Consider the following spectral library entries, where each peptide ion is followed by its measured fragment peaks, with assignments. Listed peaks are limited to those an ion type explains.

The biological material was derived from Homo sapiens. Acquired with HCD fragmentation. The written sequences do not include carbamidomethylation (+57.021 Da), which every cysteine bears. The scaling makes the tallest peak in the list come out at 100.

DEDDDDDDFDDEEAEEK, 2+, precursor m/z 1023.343
m/z:102.056 h:12 label:imm(E); m/z:129.103 h:16 label:y1-H2O; m/z:130.086 h:13 label:y1-NH3; m/z:147.113 h:24 label:y1; m/z:217.082 h:100 label:a2;
m/z:231.061 h:38 label:internal DD; m/z:245.077 h:100 label:b2; m/z:258.146 h:25 label:y2-H2O; m/z:276.156 h:46 label:y2; m/z:346.088 h:39 label:internal DDD;
m/z:360.104 h:51 label:b3; m/z:387.187 h:24 label:y3-H2O; m/z:405.199 h:25 label:y3; m/z:457.123 h:18 label:b4-H2O; m/z:461.116 h:27 label:internal DDDD;
m/z:475.133 h:32 label:b4; m/z:476.236 h:66 label:y4; m/z:572.148 h:14 label:b5-H2O; m/z:590.161 h:22 label:b5; m/z:605.279 h:35 label:y5;
m/z:705.188 h:19 label:b6; m/z:734.323 h:33 label:y6; m/z:802.198 h:14 label:b7-H2O; m/z:820.218 h:17 label:b7; m/z:849.350 h:48 label:y7;
m/z:935.234 h:16 label:b8; m/z:964.379 h:90 label:y8; m/z:1111.440 h:54 label:y9; m/z:1226.464 h:51 label:y10; m/z:1341.496 h:33 label:y11;
m/z:1456.527 h:46 label:y12; m/z:1571.533 h:19 label:y13; m/z:1572.543 h:24 label:y13 iso1
Posterior probability: 0.99